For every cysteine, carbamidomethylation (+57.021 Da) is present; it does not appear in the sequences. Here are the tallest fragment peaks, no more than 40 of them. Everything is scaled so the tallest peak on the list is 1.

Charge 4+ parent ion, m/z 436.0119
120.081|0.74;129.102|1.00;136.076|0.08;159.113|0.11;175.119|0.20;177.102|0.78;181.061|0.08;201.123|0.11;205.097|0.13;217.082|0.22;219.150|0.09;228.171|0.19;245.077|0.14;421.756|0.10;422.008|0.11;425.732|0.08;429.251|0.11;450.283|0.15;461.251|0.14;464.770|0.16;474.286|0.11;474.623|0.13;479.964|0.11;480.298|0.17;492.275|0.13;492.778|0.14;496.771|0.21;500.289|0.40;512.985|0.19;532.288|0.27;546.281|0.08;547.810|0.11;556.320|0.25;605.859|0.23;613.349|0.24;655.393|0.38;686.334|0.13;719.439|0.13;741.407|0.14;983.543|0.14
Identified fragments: 175.12 y1+, 450.28 y3+, 613.35 y4+, 741.41 y5+, 983.54 y7+, 492.28 y7++, 556.32 y8++, 605.86 y9++, 655.39 y10++, 719.44 y11++, 479.96 y11+++, 512.99 y12+++, 421.76 y13++++, 205.10 b2+, 547.81 y8-NH3++, 177.10 a2+, 228.17 internal VK, 120.08 imm. F, 136.08 imm. Y, 422.01 y13++++ isotope, 480.30 y11+++ isotope, 492.78 y7++ isotope
ID: GFVKVVKNKQYFKR
Conf.: 99%
Modifications: none
Formula: C83H133N23O18
Theoretical neutral mass: 1740.0199 Da
Explained intensity: 57%
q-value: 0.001
Protein: Large ribosomal subunit protein uL18 (LOC113492511, A0A7E5VBX4)
Location: 2-15
Observed mass: 1740.018 Da

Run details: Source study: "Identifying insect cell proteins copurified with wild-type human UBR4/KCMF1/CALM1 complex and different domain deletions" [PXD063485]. The biological source of the sample is Trichoplusia ni. Experimental condition: strain: High Five cells; material: purified recombinant human UBR4/KCMF1/CALM1 complex with copurified insect proteins; extract: HisTrap affinity and size-exclusion purification. Digestion enzyme: Asp-N. Instrument: Orbitrap Exploris 480 (fragmentation by HCD).